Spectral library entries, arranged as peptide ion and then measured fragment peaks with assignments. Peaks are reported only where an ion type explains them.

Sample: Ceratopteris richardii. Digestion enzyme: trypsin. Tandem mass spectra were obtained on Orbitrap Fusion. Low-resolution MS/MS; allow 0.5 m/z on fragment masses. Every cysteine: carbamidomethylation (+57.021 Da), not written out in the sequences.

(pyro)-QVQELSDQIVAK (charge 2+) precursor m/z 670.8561
430.25|15 "y(4)"
468.30|40 "b(4)"
581.22|33 "b(5)"
582.34|16 "b(5) iso1"
661.46|82 "prec-H2O^2"
760.40|100 "y(7)"
761.37|30 "y(7) iso1"
873.59|26 "y(8)"
874.40|11 "y(8) iso1"
1024.50|36 "b(9)"
1025.59|12 "b(9) iso1"
1123.59|30 "b(10)"
1124.52|15 "b(10) iso1"
1194.56|10 "b(11)"
How sure: firm

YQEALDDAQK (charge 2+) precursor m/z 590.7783
421.02|13 "b(3)"
444.25|7 "y(4)-NH3"
492.26|14 "b(4)"
576.12|31 "y(5)"
581.90|100 "prec-H2O^2"
689.34|15 "y(6)"
690.31|6 "y(6) iso1"
760.40|27 "y(7)"
889.17|60 "y(8)"
1034.28|6 "b(9)"
How sure: firm